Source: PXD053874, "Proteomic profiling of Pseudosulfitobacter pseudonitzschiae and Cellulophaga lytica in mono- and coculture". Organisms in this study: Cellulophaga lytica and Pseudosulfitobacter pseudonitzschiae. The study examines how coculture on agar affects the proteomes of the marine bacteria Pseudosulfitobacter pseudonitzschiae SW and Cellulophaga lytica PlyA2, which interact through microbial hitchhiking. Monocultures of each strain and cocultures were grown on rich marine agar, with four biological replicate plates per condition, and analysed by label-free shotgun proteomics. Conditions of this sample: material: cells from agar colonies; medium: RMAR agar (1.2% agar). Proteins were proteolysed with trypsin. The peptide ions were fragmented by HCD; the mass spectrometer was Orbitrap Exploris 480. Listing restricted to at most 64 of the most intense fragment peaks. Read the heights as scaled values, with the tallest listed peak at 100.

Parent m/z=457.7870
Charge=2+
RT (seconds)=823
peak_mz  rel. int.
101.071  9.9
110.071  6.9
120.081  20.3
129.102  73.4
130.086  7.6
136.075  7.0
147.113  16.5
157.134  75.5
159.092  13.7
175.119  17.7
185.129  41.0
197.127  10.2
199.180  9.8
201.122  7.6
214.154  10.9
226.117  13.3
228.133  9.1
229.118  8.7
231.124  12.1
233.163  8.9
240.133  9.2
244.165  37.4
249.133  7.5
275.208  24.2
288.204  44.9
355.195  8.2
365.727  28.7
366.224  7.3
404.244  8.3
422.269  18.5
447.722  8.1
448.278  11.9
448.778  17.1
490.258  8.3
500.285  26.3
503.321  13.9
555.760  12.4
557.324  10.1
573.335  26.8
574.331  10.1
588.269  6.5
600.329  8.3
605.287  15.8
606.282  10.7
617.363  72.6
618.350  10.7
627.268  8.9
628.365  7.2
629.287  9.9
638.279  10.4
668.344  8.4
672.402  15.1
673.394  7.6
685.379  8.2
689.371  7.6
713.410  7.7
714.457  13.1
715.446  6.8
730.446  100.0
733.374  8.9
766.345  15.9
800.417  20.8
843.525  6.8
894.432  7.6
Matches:
- ALINVEKK (99%)
Modified residues: none
Elemental formula: C41H75N11O12
Monoisotopic mass: 913.5597 Da
Share of listed intensity explained: 47%
Backbone bonds with an ion: 6 of 7
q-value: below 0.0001
Source protein: ParB-like partition protein (Celly_0248, F0RH45)
Position in protein: 199-206
Taxon: Cellulophaga lytica
Precursor neutral mass: 913.559 Da
Explained peaks:
- y1 +K, 147.113
- y2 +K, 275.208
- y4 +VE, 503.321
- y5 +N, 617.363
- y6 +I, 730.446
- y6(2+), 365.727
- y7 +L, 843.525
- y7(2+), 422.269
- b2 +AL, 185.129
- y1-H2O, 129.102
- y1-NH3, 130.086
- a2, 157.134
- p-H2O(2+), 448.778
- VE-CO internal, 201.122
- IN internal, 228.133
- VE internal, 229.118